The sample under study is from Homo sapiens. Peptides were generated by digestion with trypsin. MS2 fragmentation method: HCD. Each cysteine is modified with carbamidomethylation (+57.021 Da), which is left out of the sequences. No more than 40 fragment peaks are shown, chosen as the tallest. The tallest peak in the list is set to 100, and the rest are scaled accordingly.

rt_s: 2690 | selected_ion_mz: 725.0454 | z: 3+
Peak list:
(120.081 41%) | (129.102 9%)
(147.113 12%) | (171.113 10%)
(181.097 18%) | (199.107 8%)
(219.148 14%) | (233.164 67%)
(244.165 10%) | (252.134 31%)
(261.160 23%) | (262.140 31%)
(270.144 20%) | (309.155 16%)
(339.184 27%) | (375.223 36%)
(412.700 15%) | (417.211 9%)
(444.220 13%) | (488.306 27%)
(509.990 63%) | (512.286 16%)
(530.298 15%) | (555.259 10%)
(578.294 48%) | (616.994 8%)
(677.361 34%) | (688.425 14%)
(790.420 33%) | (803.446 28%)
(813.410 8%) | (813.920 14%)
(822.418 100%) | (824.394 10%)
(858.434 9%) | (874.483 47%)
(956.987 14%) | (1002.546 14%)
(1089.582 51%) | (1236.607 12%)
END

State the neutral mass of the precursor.
2172.114 Da, i.e. (m/z − 1.00728) × 3.

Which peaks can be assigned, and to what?
147.113 y1 +K | 262.140 y2 +D | 375.223 y3 +L | 488.306 y4 +I | 688.425 y6 +TV | 803.446 y7 +D | 874.483 y8 +A | 1002.546 y9 +Q | 1089.582 y10 +S | 1236.607 y11 +M(ox) | 822.418 y15++ | 956.987 y18++ +PTA | 261.160 b2 +FL | 530.298 b5 +PTA | 129.102 y1-H2O | 790.420 y15-CH4SO++ | 813.410 y15-H2O++ | 512.286 b5-H2O | 233.164 a2 | 171.113 PT-CO internal | 181.097 PT-H2O internal | 199.107 PT internal | 252.134 PTA-H2O internal | 270.144 PTA internal | 309.155 PPN internal | 555.259 PPNVM(ox) internal | 578.294 PTAPPN internal | 120.081 F immonium

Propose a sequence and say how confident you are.
* FLPTAPPNVM(ox)SQADTVILDK (99%)